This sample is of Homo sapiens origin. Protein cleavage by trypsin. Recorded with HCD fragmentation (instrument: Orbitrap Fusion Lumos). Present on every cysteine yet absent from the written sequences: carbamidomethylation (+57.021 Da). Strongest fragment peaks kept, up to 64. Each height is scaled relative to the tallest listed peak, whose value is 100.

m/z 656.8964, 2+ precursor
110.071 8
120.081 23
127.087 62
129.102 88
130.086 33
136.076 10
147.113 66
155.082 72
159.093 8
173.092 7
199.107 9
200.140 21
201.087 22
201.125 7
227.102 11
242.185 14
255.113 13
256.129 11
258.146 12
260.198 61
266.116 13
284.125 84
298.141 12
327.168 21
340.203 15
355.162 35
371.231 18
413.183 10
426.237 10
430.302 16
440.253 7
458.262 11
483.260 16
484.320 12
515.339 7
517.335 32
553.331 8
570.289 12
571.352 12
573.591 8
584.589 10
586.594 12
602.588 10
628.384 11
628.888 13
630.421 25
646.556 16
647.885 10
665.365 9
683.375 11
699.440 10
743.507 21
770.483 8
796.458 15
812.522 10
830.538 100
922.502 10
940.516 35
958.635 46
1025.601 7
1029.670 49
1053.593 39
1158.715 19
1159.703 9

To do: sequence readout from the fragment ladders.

The precursor at m/z 656.8964, charge 2+, has a neutral mass of 1311.778 Da.

Take water plus a proton (19.018) as the start and read the y series from the C-terminus:
y1 147.113: +128.095 = K
y2 260.198: +113.085 = L/I
y4 430.302: +170.104 = possibly A + V, or G + L/I (order not shown)
y5 517.335: +87.033 = S
y6 630.421: +113.086 = L/I
y7 743.507: +113.086 = L/I
y8 830.538: +87.031 = S
y9 958.635: +128.097 = K
y10 1029.670: +71.035 = A
y11 1158.715: +129.045 = E
Delta (MH+ - last y): 154.07 = possibly G + P (order not shown)

b series, N-terminal residue first, counted from a proton (1.007):
b2 155.082: +154.075 = possibly G + P (order not shown)
b3 284.125: +129.043 = E
b4 355.162: +71.037 = A
b5 483.260: +128.098 = K
b6 570.289: +87.029 = S
b7 683.375: +113.086 = L/I
b8 796.458: +113.083 = L/I
b10 940.516: +144.058 = possibly G + S (order not shown)
b11 1053.593: +113.077 = L/I
Final b -> MH+ less water: 241.18 = possibly K + L/I (order not shown)

b 940.516 plus y 430.302 differs from the neutral mass plus two protons by 57.03 = G

These singly charged ions give only part of the sequence: [gap 154.075]EAKSLLSGLLK. Read L as L or I.

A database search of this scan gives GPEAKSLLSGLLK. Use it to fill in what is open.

154.075: GP, 154.074 by calculation
Peptide mass: 1311.776 Da (calculated).

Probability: 99%
Annotated peaks:
a2	127.087
y1-H2O	129.102
y1-NH3	130.086
y1	147.113
b2	155.082
EA-CO internal	173.092
PE-CO internal	199.107
AK internal	200.140
EA internal	201.087
SL internal	201.125
PE internal	227.102
y2-H2O	242.185
a3	256.129
LSG internal	258.146
y2	260.198
b3-H2O	266.116
b3	284.125
PEA internal	298.141
a4	327.168
b4	355.162
LLSG internal	371.231
PEAK internal	426.237
y4	430.302
b5	483.260
y10^2+	515.339
y5	517.335
b6	570.289
y11-NH3^2+	571.352
y12^2+	628.384
y12^2+ isotope	628.888
y6	630.421
prec-H2O^2+	647.885
b7-H2O	665.365
b7	683.375
y7	743.507
b8	796.458
y8-H2O	812.522
y8	830.538
b10-H2O	922.502
b10	940.516
y9	958.635
a11	1025.601
y10	1029.670
b11	1053.593
y11	1158.715